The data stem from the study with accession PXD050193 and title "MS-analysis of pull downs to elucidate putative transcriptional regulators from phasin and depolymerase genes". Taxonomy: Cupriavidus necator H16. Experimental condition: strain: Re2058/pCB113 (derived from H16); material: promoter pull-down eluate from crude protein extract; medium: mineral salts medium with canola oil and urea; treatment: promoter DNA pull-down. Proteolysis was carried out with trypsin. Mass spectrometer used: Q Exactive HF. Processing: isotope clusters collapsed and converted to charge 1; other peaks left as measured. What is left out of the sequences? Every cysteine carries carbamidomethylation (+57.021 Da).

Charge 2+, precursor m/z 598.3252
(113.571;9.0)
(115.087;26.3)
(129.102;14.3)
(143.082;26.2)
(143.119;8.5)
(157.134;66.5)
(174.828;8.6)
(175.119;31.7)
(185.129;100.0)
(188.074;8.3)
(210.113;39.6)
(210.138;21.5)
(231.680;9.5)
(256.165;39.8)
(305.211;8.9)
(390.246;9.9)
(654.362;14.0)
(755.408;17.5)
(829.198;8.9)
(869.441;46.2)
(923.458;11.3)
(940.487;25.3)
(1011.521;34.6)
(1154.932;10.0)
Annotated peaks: 185.129 = b2+ | 157.134 = a2+ | 869.441 = y7+ | 256.165 = b3+ | 1011.521 = y9+ | 175.119 = y1+ | 115.087 = int AA-CO | 143.082 = int AA | 940.487 = y8+ | 755.408 = y6+ | 654.362 = y5+ | 923.458 = y8-NH3+ | 390.246 = y3+
Peptide call: IAAANTTYSKR, secure
PTMs: none; Theoretical neutral mass: 1194.6357 Da; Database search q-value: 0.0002; Measured neutral mass: 1194.636 Da